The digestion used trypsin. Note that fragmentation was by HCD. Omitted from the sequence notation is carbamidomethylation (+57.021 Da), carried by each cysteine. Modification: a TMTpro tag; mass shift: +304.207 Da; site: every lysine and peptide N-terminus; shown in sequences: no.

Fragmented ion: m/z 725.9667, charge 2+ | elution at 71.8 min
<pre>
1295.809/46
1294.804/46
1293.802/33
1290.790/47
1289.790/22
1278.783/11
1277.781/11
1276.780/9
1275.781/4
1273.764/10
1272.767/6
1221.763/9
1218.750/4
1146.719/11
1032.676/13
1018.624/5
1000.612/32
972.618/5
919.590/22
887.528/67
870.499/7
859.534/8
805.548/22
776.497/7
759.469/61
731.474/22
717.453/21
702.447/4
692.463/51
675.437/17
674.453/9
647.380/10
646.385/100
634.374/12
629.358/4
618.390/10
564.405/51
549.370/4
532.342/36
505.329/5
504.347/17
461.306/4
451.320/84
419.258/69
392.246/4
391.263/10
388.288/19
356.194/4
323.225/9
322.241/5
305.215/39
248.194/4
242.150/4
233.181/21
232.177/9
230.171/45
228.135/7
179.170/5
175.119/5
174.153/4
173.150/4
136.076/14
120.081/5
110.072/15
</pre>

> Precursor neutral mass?
Neutral mass = 2 × (m/z − 1.00728) = 1449.919 Da.

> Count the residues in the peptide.
Peptide length = 7 residues.

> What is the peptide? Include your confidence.
NLNIQLK, probability 99%

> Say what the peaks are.
| m/z | ion |
|---|---|
| 228.135 | int(LN) |
| 242.150 | int(IQ) |
| 305.215 | intact tag |
| 356.194 | int(NIQ) |
| 391.263 | a1 |
| 419.258 | b1 |
| 451.320 | y1 |
| 504.347 | a2 |
| 532.342 | b2 |
| 564.405 | y2 |
| 618.390 | a3 |
| 629.358 | b3-NH3 |
| 646.385 | b3 |
| 674.453 | y3-H2O |
| 675.437 | y3-NH3 |
| 692.463 | y3 |
| 717.453 | parent-NH3^2+ |
| 731.474 | a4 |
| 759.469 | b4 |
| 805.548 | y4 |
| 859.534 | a5 |
| 870.499 | b5-NH3 |
| 887.528 | b5 |
| 919.590 | y5 |
| 972.618 | a6 |
| 1000.612 | b6 |
| 1032.676 | y6 |

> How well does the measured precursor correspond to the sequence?
Compared with the calculated m/z (725.9655), the error amounts to +1.7 ppm.

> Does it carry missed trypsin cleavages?
There are none.

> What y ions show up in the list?
y1, y2, y3, y4, y5 and y6.

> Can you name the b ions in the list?
b1, b2, b3, b4, b5 and b6.